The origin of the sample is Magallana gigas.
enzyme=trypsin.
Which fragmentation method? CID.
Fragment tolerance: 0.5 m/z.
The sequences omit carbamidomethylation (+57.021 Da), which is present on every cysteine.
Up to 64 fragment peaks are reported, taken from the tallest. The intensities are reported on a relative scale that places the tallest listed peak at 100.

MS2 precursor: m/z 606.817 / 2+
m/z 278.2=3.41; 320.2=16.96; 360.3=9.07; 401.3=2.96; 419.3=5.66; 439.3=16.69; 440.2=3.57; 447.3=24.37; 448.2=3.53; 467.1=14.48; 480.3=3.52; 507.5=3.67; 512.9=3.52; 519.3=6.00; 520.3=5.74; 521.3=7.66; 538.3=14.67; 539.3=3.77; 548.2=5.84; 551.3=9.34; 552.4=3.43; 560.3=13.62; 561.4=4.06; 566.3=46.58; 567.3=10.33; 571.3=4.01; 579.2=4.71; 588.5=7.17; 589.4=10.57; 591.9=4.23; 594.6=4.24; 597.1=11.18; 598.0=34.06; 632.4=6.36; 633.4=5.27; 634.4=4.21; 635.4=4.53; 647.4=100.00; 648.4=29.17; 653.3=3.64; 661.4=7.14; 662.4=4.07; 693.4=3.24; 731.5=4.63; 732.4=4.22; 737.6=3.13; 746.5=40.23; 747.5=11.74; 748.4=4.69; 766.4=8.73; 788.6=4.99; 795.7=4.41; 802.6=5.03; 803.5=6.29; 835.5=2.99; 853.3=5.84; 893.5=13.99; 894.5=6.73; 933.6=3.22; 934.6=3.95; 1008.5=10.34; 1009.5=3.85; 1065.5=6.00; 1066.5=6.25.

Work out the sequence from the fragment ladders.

A neutral mass of 1211.619 Da follows from the precursor at m/z 606.817 with charge 2+.

The y series is read from the C-terminus and starts from water plus a proton (19.018):
y 360.3: +341.3 = unidentified residues
y 447.3: +87.0 = S
y 560.3: +113.0 = L/I
y 647.4: +87.1 = S
y 746.5: +99.1 = V
y 893.5: +147.0 = F
y 1008.5: +115.0 = D
y 1065.5: +57.0 = G
Last y ion to MH+: 147.1 = F

b ions: N-terminus first, starting mass one proton (1.007):
b 320.2: +319.2 = a mass that would fit R + Y
b 467.1: +146.9 = F
b 566.3: +99.2 = V
b 653.3: +87.0 = S
b 766.4: +113.1 = L/I
b 1066.5: +300.1 = a mass that would fit H + Y, or N + W
Step from the last b ion to MH+ less water: 128.1 = K/Q

Between the cleavages of b 1066.5 and y 360.3, by the precursor mass: 213.2 = a mass that would fit G + R, or N + V

These steps get as far as FGDFVSLS[213.2](K/Q), leaving the gaps open. L is written for L/I.

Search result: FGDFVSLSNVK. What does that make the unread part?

Gap 213.2 -> NV (213.111)
Calculated mass 1211.619 Da; observed 1211.619 Da.

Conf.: 0.99
Peak labels:
647.4: y6
566.3: b5
746.5: y7
598.0: precursor-18^2+
648.4: y6 M+1
447.3: y4
320.2: b3
439.3: a4
538.3: a5
467.1: b4
893.5: y8
560.3: y5
747.5: y7 M+1
1008.5: y9
567.3: b5 M+1
360.3: y3
766.4: b7
894.5: y8 M+1
1066.5: b10
1065.5: y10
548.2: b5-18
635.4: b6-18
561.4: y5 M+1
1009.5: y9 M+1
653.3: b6
448.2: y4 M+1
835.5: b8-18